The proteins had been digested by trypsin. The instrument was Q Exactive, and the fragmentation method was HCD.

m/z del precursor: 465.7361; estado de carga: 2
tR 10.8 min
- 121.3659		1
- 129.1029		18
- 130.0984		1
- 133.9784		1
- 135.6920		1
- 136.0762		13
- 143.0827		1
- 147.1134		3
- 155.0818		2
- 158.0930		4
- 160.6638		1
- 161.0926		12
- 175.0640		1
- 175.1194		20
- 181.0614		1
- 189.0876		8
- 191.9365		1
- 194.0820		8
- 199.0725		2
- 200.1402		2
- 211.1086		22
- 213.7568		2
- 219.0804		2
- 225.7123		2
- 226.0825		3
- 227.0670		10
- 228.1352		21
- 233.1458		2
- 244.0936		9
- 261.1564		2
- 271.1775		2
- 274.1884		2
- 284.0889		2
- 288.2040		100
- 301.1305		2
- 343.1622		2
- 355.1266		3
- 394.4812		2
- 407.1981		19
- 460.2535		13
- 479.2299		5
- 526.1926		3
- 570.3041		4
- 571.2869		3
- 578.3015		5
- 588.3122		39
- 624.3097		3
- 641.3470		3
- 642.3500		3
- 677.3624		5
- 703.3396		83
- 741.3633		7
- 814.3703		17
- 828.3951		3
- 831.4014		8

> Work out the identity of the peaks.
| m/z | ion |
|---|---|
| 175.1194 | y1 +R |
| 288.2040 | y2 +L |
| 460.2535 | y4 +GD |
| 588.3122 | y5 +Q |
| 703.3396 | y6 +D |
| 831.4014 | y7 +Q |
| 228.1352 | b2 +VQ |
| 343.1622 | b3 +D |
| 158.0930 | y1-NH3 |
| 271.1775 | y2-NH3 |
| 570.3041 | y5-H2O |
| 571.2869 | y5-NH3 |
| 814.3703 | y7-NH3 |
| 407.1981 | y7-H2O(2+) |
| 211.1086 | b2-NH3 |
| 200.1402 | a2 |
| 244.0936 | internal-QD |

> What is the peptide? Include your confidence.
VQDQGDLR
Confidence in the match: almost certain
Looks chimeric with: TSYVM[+15.9949]ANK (2+), giving y1 147.1134, b2 189.0876, y2 261.1564, y4 479.2299, y5 578.3015, y6 741.3633, y7 828.3951